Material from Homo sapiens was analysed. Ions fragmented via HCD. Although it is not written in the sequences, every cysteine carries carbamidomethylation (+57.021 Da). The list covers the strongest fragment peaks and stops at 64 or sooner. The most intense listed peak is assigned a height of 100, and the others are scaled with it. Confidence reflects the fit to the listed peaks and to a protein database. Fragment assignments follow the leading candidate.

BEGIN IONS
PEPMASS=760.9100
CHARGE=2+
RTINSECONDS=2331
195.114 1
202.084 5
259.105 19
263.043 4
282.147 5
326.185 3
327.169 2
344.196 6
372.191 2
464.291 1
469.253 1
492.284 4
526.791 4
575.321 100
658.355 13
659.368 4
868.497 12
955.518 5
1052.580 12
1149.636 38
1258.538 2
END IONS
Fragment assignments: 658.355 [y6] | 868.497 [y8 +PI] | 955.518 [y9 +S] | 1052.580 [y10 +P] | 526.791 [y10++] | 1149.636 [y11 +P] | 575.321 [y11++] | 202.084 [b2 +SN] | 259.105 [b3 +G] | 372.191 [b4 +L] | 344.196 [a4] | 195.114 [int PP] | 282.147 [int PPS] | 492.284 [int PPSPI]
Rank 1: SNGLPPSPIPSPTTR (confidence 99%)
PTMs: none | Elemental formula: C66H109N19O22 | Protein match: PPP2R1A-PPP2R2A-interacting phosphatase regulator 1 (PABIR1, Q96E09) | Residues: 167-181 | Residues the ladder does not order: S1-N2, P8-I9, P10-R15